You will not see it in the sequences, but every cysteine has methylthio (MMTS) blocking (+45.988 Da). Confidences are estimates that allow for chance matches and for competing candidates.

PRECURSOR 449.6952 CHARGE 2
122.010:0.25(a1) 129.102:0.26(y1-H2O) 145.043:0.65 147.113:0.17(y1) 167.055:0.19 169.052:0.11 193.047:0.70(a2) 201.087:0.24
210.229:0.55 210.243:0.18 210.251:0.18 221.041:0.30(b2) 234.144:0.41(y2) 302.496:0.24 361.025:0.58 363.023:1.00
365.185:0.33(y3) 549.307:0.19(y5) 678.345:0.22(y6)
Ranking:
  CAEAIMSK [very high]
Formula: C35H63N9O12S3
Theoretical neutral mass: 897.3758 Da
Error: +0.0 ppm
Bonds covered: 5 of 7
Protein: Myosin-4 (unc-54, P02566)
Precursor neutral mass: 897.376 Da
Residues whose order the peaks leave open: C1-A2, A4-I5

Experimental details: The study's record names Caenorhabditis elegans and Homo sapiens. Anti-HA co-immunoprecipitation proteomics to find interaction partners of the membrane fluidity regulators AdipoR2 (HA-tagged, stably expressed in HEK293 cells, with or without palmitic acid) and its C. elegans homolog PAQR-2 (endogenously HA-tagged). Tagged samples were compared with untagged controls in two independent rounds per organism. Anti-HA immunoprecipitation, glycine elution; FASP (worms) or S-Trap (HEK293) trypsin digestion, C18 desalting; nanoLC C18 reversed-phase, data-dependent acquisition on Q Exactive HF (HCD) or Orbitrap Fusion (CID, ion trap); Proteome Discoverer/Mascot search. Conditions of this sample: material: whole worms; genotype: HA::PAQR-2 (endogenous tag); extract: anti-HA immunoprecipitate; method: Q Exactive HF, HCD. The sample was digested using trypsin. Spectra were acquired by HCD fragmentation.